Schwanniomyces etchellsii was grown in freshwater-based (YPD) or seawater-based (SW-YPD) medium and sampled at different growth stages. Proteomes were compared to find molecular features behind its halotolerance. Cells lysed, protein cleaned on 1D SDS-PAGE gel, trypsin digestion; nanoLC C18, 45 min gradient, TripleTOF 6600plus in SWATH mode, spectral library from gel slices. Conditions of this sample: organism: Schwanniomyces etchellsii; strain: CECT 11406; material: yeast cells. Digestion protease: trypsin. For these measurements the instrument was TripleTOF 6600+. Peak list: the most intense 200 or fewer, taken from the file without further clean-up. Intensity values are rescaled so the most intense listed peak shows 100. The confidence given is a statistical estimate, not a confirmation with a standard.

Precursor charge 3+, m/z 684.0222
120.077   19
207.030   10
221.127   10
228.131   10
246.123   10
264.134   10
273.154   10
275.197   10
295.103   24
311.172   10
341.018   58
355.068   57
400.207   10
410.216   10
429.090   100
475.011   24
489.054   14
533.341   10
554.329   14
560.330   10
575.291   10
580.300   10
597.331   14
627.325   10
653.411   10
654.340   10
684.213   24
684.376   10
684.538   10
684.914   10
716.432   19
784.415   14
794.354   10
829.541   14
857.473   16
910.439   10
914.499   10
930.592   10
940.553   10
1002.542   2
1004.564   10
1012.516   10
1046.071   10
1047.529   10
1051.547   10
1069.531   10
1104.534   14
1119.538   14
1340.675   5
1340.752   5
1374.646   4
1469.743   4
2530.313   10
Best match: KVAPSAETFDFFLSSYLK
Est. probability: 0.90
Runners-up: none
Mods: none | Chemical formula: C98H144N20O28 | Error: -0.5 ppm | Explained intensity: 11% | Backbone bonds with an ion: 6 of 17 | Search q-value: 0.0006
Fragment annotation:
597.331	y5
857.473	y7
1004.564	y8
554.329	b6
784.415	b8
1340.675	b12
580.300	y5-NH3